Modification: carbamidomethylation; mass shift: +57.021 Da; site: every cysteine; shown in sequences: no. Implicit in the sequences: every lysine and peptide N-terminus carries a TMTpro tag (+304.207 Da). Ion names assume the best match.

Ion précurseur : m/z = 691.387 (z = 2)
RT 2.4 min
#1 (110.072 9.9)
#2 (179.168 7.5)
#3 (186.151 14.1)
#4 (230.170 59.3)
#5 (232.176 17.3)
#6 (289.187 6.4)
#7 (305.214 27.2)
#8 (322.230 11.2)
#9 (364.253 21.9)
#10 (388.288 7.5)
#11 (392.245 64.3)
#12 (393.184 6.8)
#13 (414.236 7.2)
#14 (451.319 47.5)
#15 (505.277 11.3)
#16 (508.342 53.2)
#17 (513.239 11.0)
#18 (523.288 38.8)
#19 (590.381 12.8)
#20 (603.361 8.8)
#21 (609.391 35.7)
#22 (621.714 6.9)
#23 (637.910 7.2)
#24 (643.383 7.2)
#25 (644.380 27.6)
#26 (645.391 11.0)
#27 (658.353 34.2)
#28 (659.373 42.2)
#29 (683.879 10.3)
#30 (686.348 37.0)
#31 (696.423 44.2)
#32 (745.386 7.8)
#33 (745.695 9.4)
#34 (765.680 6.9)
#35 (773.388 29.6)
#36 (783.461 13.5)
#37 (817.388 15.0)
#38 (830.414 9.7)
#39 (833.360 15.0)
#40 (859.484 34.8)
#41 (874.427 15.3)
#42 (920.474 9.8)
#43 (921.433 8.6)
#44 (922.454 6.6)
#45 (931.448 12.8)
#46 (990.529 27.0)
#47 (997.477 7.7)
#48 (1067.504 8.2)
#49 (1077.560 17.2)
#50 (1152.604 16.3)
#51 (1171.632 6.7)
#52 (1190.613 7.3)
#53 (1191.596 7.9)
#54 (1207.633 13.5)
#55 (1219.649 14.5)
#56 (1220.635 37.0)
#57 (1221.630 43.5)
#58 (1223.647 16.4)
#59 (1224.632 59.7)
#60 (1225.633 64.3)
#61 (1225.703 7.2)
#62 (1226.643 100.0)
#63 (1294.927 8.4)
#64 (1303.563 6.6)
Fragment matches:
intact tag	305.214
a1	364.253
b1	392.245
y1	451.319
b2-H2O	505.277
y2	508.342
b2	523.288
y3	609.391
a3	658.353
b3	686.348
y4	696.423
a4	745.386
b4	773.388
y5	859.484
b5	874.427
b6	931.448
y6	990.529
Potential peptides:
  SMYSTGK (firm)
Elemental formula: C48[13C]14H102N10[15N]4O18S
Calculated mass: 1380.7568 Da
Bond coverage: 6 of 6
Protein: Tripartite motif-containing protein 2 (TRIM2, Q9C040)
Residues: 456-462
Protein's organism: Homo sapiens

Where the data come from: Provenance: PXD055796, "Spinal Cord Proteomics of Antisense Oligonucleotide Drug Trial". The material is from Homo sapiens. Protein cleavage by trypsin. How were the spectra acquired? On Orbitrap Astral, using HCD.